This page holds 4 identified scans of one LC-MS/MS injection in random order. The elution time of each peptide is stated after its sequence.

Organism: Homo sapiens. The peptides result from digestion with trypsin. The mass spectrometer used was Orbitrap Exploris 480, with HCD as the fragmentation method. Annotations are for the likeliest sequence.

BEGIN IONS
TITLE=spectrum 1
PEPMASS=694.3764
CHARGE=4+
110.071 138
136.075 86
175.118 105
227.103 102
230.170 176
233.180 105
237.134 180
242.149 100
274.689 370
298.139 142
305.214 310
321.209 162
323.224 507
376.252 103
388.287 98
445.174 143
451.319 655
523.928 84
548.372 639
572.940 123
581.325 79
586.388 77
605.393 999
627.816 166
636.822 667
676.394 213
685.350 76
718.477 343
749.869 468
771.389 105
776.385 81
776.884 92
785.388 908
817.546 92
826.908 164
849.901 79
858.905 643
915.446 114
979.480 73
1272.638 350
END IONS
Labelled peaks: 451.319 -> y1 | 548.372 -> y2 | 274.689 -> y2 2+ | 605.393 -> y3 | 718.477 -> y4 | 817.546 -> y5 | 1272.638 -> b9 | 636.822 -> b9 2+ | 685.350 -> b10 2+ | 749.869 -> b11 2+ | 785.388 -> b12 2+ | 858.905 -> b13 2+ | 915.446 -> b14 2+ | 979.480 -> b15 2+ | 627.816 -> b9-H2O 2+ | 776.385 -> b12-H2O 2+ | 849.901 -> b13-H2O 2+ | 227.103 -> int. EP | 237.134 -> int. HV | 242.149 -> int. LQ | 298.139 -> int. PEA | 445.174 -> int. PEAM[+15.9949] | 110.071 -> immonium H | 305.214 -> cleaved tag | 776.884 -> b12-H2O 2+ 13C
Candidate peptides:
  [+304.2071]-VHVSEEGTEPEAM[+15.9949]LQVLGPK[+304.2071] (confidence 99%)
RT (min): 62.4

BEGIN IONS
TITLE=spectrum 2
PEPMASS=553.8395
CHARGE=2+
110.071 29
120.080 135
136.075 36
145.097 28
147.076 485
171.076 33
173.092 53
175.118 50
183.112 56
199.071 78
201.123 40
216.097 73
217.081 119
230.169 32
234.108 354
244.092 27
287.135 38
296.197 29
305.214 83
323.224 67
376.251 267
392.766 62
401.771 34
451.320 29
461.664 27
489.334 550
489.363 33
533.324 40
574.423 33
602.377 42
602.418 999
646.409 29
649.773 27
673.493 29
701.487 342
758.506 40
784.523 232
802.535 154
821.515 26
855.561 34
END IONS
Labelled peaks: 147.076 -> y1 | 234.108 -> y2 | 376.251 -> b1 | 489.334 -> b2 | 602.418 -> b3 | 701.487 -> b4 | 802.535 -> b5 | 216.097 -> y2-H2O | 217.081 -> y2-NH3 | 287.135 -> y3-H2O | 784.523 -> b5-H2O | 855.561 -> b6-H2O | 574.423 -> a3 | 673.493 -> a4 | 145.097 -> int. TA-CO | 173.092 -> int. TA | 183.112 -> int. VT-H2O | 201.123 -> int. VT | 305.214 -> cleaved tag
Candidate peptides:
  [+304.2071]-ALLVTASQ (confidence 99%)
RT (min): 79.9

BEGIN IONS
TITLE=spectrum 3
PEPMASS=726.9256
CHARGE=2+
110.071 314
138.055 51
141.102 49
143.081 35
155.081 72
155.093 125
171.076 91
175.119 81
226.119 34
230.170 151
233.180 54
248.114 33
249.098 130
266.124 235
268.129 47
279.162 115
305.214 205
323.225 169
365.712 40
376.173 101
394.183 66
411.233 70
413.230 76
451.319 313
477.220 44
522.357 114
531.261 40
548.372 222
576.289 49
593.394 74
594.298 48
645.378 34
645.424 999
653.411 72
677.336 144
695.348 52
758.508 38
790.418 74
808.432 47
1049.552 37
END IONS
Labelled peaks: 451.319 -> y1 | 548.372 -> y2 | 645.424 -> y3 | 758.508 -> y4 | 266.124 -> b2 | 394.183 -> b3 | 594.298 -> b5 | 695.348 -> b6 | 808.432 -> b7 | 248.114 -> b2-H2O | 249.098 -> b2-NH3 | 376.173 -> b3-H2O | 477.220 -> b4-H2O | 576.289 -> b5-H2O | 677.336 -> b6-H2O | 790.418 -> b7-H2O | 110.071 -> immonium H | 305.214 -> cleaved tag
Candidate peptides:
  HQQTVTIPPK[+304.2071] (confidence 99%)
RT (min): 37.9

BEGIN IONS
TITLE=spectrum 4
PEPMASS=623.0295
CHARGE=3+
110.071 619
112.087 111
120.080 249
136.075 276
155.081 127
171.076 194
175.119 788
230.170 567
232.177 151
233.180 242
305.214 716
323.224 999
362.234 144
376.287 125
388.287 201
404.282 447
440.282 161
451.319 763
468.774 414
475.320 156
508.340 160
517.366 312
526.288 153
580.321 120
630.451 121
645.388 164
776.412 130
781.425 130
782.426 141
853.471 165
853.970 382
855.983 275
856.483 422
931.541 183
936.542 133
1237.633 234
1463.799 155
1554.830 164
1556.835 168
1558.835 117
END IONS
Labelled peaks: 175.119 -> y1 | 936.542 -> y5 | 468.774 -> y5 2+ | 526.288 -> y6 2+ | 1237.633 -> y8 | 1463.799 -> y10 | 404.282 -> b1 | 517.366 -> b2 | 630.451 -> b3 | 931.541 -> b6 | 376.287 -> a1 | 112.087 -> immonium R-NH3 | 305.214 -> cleaved tag
Candidate peptides:
  [+304.2071]-VLIGEN[+0.9840]EK[+304.2071]AER (confidence 99%)
RT (min): 55.9